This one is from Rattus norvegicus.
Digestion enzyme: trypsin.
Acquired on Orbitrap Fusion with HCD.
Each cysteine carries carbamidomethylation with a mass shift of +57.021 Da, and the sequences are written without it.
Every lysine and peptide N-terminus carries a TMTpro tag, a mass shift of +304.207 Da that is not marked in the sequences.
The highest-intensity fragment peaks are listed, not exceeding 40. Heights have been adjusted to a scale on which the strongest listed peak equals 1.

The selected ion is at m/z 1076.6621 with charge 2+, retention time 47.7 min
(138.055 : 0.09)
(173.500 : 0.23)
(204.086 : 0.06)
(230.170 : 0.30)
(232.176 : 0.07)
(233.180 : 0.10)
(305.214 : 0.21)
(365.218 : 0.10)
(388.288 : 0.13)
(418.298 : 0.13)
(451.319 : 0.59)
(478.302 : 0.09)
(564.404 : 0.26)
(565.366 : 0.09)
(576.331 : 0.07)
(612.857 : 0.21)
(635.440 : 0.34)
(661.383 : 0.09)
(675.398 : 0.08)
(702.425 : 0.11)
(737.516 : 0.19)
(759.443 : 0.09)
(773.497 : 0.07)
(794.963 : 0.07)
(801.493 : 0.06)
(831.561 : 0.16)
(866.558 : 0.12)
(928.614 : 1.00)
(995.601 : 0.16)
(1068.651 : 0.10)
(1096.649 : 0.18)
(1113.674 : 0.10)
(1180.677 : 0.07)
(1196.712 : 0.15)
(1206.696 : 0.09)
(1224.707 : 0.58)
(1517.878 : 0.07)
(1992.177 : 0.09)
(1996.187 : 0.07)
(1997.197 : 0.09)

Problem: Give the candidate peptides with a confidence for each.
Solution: KEETQPPVALK (99%)

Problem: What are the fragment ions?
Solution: 928.614: y6+, 451.319: y1+, 1224.707: b5+, 635.440: y3+, 564.404: y2+, 612.857: b5++, 305.214: cleaved tag, 737.516: b1+, 1096.649: b4+, 831.561: y5+, 995.601: b3+, 1196.712: a5+, 866.558: b2+, 365.218: internal PPVA, 1068.651: a4+, 661.383: b6++, 1206.696: b5-H2O+, 478.302: internal PPVAL, 759.443: b8++, 1517.878: b8+, 794.963: b9++

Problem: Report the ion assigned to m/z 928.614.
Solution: m/z: 928.614 | Ion: y6+ | Description: the last 6 residues (PPVALK), charge 1+

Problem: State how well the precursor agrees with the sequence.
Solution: The theoretical value, m/z 1076.6615, yields a relative error of +0.5 ppm.